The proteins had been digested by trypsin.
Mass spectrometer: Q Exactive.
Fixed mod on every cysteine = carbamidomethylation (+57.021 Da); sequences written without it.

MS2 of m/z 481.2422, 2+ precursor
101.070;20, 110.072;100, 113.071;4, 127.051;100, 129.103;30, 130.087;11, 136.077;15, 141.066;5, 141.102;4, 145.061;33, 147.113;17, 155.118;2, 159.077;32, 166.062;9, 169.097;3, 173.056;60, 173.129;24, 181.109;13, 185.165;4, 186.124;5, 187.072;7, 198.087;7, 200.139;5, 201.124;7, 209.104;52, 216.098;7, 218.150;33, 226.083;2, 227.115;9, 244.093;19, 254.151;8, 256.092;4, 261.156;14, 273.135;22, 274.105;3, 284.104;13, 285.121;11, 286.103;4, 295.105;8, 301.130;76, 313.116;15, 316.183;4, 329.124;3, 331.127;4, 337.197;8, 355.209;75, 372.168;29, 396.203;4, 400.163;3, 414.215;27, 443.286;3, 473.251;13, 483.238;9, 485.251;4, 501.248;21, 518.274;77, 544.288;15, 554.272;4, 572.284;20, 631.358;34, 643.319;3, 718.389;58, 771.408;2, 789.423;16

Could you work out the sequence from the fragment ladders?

A precursor at m/z 481.2422 with charge 2+ means a neutral mass of 960.470 Da.

y-ion ladder, read starting at the C-terminus, from H2O plus a proton (19.018):
y1 147.113: +128.095 = K
y2 218.150: +71.037 = A
y3 355.209: +137.059 = H
y4 518.274: +163.065 = Y
y5 631.358: +113.084 = L/I
y6 718.389: +87.031 = S
y7 789.423: +71.034 = A
From the last y ion to the intact peptide (MH+): 172.05 = tentatively D + G, order unknown

b ions, from the N-terminus, starting at a proton (1.007):
b2 173.056: +172.049 = tentatively D + G, order unknown
b3 244.093: +71.037 = A
b4 331.127: +87.034 = S

From these steps alone: {172.049}ASLYHAK. L = Leu or Ile.

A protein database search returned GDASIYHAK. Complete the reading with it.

GD accounts for the 172.049 gap (calc. 172.048).
The peptide's calculated mass is 960.466 Da.

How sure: confident, 99%
What each peak is: 110.07 = imm(H), 129.10 = y1-H2O, 130.09 = y1-NH3, 136.08 = imm(Y), 141.07 = internal-AS-H2O, 145.06 = a2, 147.11 = y1, 159.08 = internal-AS, 173.06 = b2, 181.11 = internal-HA-CO, 187.07 = internal-DA, 200.14 = y2-H2O, 201.12 = y2-NH3, 209.10 = internal-HA, 216.10 = a3, 218.15 = y2, 226.08 = b3-H2O, 244.09 = b3, 256.09 = internal-DAS-H2O, 273.14 = internal-YH-CO, 274.11 = internal-DAS, 301.13 = internal-YH, 313.12 = b4-H2O, 316.18 = y5²⁺, 331.13 = b4, 337.20 = y3-H2O, 355.21 = y3, 372.17 = internal-YHA, 414.22 = internal-IYH, 485.25 = internal-IYHA, 501.25 = y4-NH3, 518.27 = y4, 631.36 = y5, 718.39 = y6, 789.42 = y7